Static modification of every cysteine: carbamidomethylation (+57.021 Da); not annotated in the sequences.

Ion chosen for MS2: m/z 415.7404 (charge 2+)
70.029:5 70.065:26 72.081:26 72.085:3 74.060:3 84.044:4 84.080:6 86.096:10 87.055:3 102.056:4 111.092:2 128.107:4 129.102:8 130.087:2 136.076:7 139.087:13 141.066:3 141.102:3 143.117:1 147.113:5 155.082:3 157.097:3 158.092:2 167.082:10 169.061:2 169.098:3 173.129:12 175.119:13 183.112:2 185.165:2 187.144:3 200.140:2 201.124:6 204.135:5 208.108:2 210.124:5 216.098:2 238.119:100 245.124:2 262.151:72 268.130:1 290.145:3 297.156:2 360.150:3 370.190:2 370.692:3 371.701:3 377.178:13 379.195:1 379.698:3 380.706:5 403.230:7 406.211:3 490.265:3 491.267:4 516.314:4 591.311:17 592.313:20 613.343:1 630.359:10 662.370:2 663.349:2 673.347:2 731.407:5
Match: VTNIIDR 0.50; else VTNILDR 0.50
Mass alone cannot separate the I and L versions.
Peak assignments (top candidate): V immonium at 72.08, y1 at 175.12, a2 at 173.13, L/I immonium at 86.10, y5 at 630.36, y3 at 403.23, b2 at 201.12, y6 at 731.41, y4 at 516.31, T immonium at 74.06, N immonium at 87.06, y2 at 290.15, y1-NH3 at 158.09, b3-H2O at 297.16, b2-H2O at 183.11

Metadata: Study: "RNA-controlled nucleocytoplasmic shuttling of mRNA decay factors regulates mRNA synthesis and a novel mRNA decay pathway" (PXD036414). Derived from Saccharomyces cerevisiae. Experimental condition: treatment: anti-FLAG pull-down (bait Xrn1-FLAG); extract: SDS-PAGE in-gel tryptic digest. Proteolysis was carried out with trypsin. Data were collected with HCD fragmentation on Q Exactive.